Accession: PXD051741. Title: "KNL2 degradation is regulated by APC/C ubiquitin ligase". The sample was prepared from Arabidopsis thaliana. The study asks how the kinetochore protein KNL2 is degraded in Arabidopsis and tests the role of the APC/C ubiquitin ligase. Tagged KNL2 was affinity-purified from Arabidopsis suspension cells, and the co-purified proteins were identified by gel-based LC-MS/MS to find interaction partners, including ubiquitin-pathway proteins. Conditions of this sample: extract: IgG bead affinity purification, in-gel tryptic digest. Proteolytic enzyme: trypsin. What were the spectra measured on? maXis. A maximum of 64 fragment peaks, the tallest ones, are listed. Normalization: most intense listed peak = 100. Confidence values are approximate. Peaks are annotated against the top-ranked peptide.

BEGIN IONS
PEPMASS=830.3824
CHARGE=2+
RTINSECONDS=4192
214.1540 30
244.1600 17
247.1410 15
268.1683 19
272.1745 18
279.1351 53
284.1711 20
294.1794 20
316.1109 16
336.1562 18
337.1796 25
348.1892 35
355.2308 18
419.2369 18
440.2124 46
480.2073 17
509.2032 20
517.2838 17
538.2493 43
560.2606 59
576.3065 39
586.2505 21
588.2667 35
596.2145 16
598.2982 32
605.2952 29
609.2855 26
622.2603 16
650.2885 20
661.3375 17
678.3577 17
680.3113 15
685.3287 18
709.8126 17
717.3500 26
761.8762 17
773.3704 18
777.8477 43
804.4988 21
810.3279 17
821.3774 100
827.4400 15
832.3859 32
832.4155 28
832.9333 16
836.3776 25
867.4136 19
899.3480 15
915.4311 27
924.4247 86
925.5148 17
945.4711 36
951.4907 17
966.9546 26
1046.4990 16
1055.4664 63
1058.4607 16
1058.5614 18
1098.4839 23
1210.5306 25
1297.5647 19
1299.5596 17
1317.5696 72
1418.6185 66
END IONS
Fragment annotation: y2 +FK at 294.1794; y4 +DE at 538.2493; y5 +A at 609.2855; y8 +SDI at 924.4247; y9 +M at 1055.4664; y11 +N[+0.9840]F at 1317.5696; y12 +T at 1418.6185; y12^2 at 709.8126; b5 at 605.2952; y11-H2O at 1299.5596; y11-H2O^2 at 650.2885; b4-H2O at 440.2124; b5-NH3 at 588.2667; a2 at 214.1540; precursor-H2O^2 at 821.3774; internal-ADE at 316.1109
Proposed sequence: QITN[+0.9840]FMSDIADEFK
P(correct): 98%
Not ruled out: none in contention
PTMs: deamidation on N4
Elemental formula: C73H110N16O26S
Monoisotopic mass: 1658.7498 Da
Explained intensity: 39%
Bonds covered: 7 of 13
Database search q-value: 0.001
From protein: Coatomer subunit gamma (At4g34450, Q0WW26)
Position in protein: 368-381
Precursor neutral mass: 1658.750 Da
Residues the ladder does not order: Q1-I2, N4-F5, S7-I9, D11-E12, F13-K14